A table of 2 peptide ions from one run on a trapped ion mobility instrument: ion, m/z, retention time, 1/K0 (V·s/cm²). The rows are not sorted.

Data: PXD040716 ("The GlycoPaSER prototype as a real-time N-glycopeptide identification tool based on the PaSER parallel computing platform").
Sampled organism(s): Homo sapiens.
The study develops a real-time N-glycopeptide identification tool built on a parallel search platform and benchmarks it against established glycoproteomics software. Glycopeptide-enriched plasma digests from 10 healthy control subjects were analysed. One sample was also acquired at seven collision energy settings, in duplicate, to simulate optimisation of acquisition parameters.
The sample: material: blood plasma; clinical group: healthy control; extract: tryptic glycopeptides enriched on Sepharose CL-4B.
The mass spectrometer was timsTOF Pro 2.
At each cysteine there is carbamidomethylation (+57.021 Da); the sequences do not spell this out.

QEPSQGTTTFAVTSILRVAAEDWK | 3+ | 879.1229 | 14.9 min | 1.224
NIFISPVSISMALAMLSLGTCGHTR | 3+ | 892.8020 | 17.6 min | 1.231